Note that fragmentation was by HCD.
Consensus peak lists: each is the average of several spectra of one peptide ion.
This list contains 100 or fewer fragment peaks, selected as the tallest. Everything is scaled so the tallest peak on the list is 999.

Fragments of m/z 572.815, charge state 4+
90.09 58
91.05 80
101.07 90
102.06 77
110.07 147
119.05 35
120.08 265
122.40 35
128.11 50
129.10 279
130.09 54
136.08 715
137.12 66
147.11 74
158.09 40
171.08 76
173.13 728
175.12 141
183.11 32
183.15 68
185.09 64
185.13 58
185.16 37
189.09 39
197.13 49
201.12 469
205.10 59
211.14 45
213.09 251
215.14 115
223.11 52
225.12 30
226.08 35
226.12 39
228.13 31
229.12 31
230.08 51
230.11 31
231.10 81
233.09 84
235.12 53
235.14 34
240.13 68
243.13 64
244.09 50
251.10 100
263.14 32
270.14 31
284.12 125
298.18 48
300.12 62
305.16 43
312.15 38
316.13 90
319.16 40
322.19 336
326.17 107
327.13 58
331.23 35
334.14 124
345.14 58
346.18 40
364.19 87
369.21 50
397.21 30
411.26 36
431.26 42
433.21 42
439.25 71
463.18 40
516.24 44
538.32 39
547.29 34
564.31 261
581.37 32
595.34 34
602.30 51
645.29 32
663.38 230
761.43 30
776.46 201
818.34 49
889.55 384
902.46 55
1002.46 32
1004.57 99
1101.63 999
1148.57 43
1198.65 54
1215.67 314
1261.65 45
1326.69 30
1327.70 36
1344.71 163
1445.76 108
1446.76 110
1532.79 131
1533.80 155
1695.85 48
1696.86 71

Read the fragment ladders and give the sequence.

The precursor is at m/z 572.815, its charge is 4+, and its neutral mass is 2287.231 Da.

The y ladder begins at 19.018 (water plus a proton) and is read from the C-terminus:
y1 175.12: +156.10 = R
y2 322.19: +147.07 = F
y4 564.31: +242.12 = tentatively E + L/I, or K + N, or N + Q, order unknown
y5 663.38: +99.07 = V
y6 776.46: +113.08 = L/I
y7 889.55: +113.09 = L/I
y8 1004.57: +115.02 = D
y9 1101.63: +97.06 = P
y10 1215.67: +114.04 = N
y11 1344.71: +129.04 = E
y12 1445.76: +101.05 = T
y13 1532.79: +87.03 = S
y14 1695.85: +163.06 = Y
From: last y ion; to: whole peptide (MH+); difference: 592.39 = a stretch of undetermined residues

That gives {592.39}YSTENPDLLV{242.12}FR; these steps do not settle the rest. Mass does not tell L from I, so L stands for either.

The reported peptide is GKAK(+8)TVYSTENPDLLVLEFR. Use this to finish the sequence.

The gap of 592.39 is GKAK(+8)TV, calculated 592.379.
The gap of 242.12 is LE, calculated 242.127.
Whole peptide: calculated 2287.230 Da, measured 2287.231.

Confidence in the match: 98%
Annotated peaks: Imm-E 102.06; b3-H2O^2 120.08; Imm-Y 136.08; y1-NH3 158.09; int ST-H2O 171.08; int TV-CO 173.13; y1 175.12; int TV-H2O 183.11; int PD-CO 185.09; int ST 189.09; int TV 201.12; int PD 213.09; int LE-CO 215.14; int YS-CO 223.11; int LE-H2O 225.12; int EN-H2O 226.08; y3^2 226.12; int DL 229.12; int TE 231.10; int YS-H2O 233.09; int VY-CO 235.14; b3-NH3 240.13; int LE 243.13; int EN 244.09; int YS 251.10; int VY 263.14; y2-NH3 305.16; y2 322.19; int PDL 326.17; int NPD 327.13; int TEN 345.14; int TVY-H2O 346.18; int TVY 364.19; int PDLL 439.25; int PDLLV 538.32; y4-NH3 547.29; y4 564.31; y5 663.38; y6 776.46; y7 889.55; y8 1004.57; y9 1101.63; y10-NH3 1198.65; y10 1215.67; y11-NH3 1327.70; y11 1344.71; y12 1445.76; y12 13C 1446.76; y13 1532.79; y13 13C 1533.80; y14 1695.85; y14 13C 1696.86